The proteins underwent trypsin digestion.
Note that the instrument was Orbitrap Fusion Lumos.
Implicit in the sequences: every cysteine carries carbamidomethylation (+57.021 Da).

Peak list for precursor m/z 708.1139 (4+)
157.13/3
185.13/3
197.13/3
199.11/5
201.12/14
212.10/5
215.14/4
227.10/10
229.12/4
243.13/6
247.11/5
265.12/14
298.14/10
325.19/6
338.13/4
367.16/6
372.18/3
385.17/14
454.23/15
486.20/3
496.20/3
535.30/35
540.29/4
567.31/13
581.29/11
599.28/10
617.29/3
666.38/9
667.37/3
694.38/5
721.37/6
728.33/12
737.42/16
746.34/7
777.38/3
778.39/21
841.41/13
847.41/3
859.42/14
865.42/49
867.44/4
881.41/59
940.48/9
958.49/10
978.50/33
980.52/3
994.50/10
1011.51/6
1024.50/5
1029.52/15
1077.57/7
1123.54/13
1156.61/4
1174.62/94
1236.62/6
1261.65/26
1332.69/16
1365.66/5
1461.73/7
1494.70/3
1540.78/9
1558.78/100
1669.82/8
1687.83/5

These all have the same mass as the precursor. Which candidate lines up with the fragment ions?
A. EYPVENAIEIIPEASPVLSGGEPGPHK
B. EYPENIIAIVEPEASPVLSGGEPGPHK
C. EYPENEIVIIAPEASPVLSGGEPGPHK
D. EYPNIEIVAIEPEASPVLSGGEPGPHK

EYPNIEIVAIEPEASPVLSGGEPGPHK, listed as D. Count the b and y ions that match: 11 for A, 14 for B, 11 for C and 17 for D.

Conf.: 99%
Fragment assignments: {"y16": 1558.78, "y12": 1174.62, "y9": 865.42, "y5": 535.30, "y10": 978.50, "y13": 1261.65, "y8": 778.39, "y14": 1332.69, "internal PNIE": 454.23, "b9": 1029.52, "internal LS": 201.12, "b7": 859.42, "a2": 265.12, "internal PEAS": 385.17, "internal PNIEI": 567.31, "b7-H2O": 841.41, "b6-H2O": 728.33, "internal PEASPV": 581.29, "internal PEA": 298.14, "b8": 958.49, "b5-H2O": 599.28, "internal EP": 227.10, "b8-H2O": 940.48, "internal PNIEIV": 666.38, "y16-H2O": 1540.78, "y17-H2O": 1669.82, "b6": 746.34, "y15": 1461.73, "y11": 1077.57, "b9-H2O": 1011.51, "y7": 721.37, "internal IE": 243.13, "internal PNI": 325.19, "internal EP-CO": 199.11, "y17": 1687.83, "internal PN": 212.10, "y12-H2O": 1156.61, "internal IE-CO": 215.14, "internal AI": 185.13, "internal AI-CO": 157.13, "internal PV": 197.13, "b4-H2O": 486.20, "b5": 617.29, "y9-H2O": 847.41}